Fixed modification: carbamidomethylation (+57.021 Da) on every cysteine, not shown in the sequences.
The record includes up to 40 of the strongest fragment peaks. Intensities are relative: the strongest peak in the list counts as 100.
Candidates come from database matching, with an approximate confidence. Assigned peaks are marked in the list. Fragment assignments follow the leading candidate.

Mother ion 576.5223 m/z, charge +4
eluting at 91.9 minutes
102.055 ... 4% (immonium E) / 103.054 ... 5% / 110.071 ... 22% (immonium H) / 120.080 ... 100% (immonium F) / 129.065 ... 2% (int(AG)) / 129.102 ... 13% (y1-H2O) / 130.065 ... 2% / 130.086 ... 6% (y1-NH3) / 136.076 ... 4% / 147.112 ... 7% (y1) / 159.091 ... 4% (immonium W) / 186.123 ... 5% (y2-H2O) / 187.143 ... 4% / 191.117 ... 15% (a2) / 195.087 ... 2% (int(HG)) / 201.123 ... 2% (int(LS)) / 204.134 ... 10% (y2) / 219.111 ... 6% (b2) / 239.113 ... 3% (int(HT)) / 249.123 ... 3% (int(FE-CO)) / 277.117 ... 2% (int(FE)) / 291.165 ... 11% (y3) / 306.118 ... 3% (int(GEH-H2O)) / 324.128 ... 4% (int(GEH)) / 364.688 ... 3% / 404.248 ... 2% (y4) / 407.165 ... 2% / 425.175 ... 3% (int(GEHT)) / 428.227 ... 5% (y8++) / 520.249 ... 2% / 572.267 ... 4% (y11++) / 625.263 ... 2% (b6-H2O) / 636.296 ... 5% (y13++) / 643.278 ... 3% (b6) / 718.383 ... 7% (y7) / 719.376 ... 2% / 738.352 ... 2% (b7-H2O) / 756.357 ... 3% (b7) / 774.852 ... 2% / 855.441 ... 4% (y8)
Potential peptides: {"FAGEHTIFEGAGCAHGAWLSGK": 0.99}
Modified residues: only the fixed ones
Calculated mass: 2302.0589 Da
Precursor mass error: +0.5 ppm
Bond coverage: 11 of 21
From protein: Polyamine oxidase (DASC09_052920, A0AAV5QTQ7)
Position in protein: 499-520
Measured neutral mass: 2302.060 Da
Order taken from the database: F1-A2, G3-T6, F8-E9, G10-A11, G12-A14, G16-W18

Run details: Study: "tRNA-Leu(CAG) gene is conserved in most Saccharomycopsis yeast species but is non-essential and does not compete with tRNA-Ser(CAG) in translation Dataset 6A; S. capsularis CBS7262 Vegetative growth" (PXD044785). Source organism: Saccharomycopsis capsularis. Sample details: strain: CBS7262; material: cells; time: vegetative growth, 3 days; medium: YPD agar. Digestion enzyme: trypsin. Note that the data were acquired on Q Exactive with HCD fragmentation.